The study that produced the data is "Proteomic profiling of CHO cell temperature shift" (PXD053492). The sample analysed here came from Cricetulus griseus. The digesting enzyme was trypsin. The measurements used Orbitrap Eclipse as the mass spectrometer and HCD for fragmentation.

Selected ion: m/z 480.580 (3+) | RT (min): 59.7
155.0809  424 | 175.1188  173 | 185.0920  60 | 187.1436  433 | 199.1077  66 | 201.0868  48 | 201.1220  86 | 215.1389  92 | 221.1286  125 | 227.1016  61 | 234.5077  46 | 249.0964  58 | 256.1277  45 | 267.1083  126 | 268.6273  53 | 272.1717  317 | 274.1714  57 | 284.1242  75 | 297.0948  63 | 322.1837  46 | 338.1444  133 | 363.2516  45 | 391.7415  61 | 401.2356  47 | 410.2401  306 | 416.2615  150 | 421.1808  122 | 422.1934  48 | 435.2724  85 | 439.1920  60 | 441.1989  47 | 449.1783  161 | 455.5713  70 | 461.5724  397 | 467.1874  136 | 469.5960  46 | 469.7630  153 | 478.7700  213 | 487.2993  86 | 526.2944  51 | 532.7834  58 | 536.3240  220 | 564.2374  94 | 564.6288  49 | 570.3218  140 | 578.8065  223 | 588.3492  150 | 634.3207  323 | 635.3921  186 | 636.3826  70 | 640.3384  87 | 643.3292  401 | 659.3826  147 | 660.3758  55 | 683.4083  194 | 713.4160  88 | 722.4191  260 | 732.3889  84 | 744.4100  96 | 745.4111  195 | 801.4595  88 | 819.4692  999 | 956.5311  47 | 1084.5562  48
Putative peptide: GPEAEHPSVTLFR
Estimated confidence: firm, 99%
Mods: none
Calculated mass: 1438.7205 Da
Bonds covered: 11 of 12
Order not fixed by the main ion series: A4-E5
Matched peaks:
155.0809 b2
175.1188 y1
185.0920 PS internal
187.1436 TL-CO internal
199.1077 PE-CO internal
201.0868 EA internal
201.1220 VT internal
215.1389 TL internal
227.1016 PE internal
249.0964 EH-H2O internal
256.1277 a3
267.1083 EH internal
284.1242 b3
322.1837 y2
338.1444 AEH internal
401.2356 y7-H2O^2
410.2401 y7^2
435.2724 y3
461.5724 y12^3
467.1874 EAEH internal
469.7630 y8-H2O^2
478.7700 y8^2
536.3240 y4
564.2374 PEAEH internal
578.8065 y10^2
634.3207 y11-H2O^2
635.3921 y5
643.3292 y11^2
722.4191 y6
801.4595 y7-H2O
819.4692 y7
956.5311 y8
Likely interfering peptide: SGKSPILVATAVAAR, 3+, precursor 480.95. Ions: y4 416.2615, y5 487.2993, b6 570.3218, y6 588.3492, y7 659.3826, b7 683.4083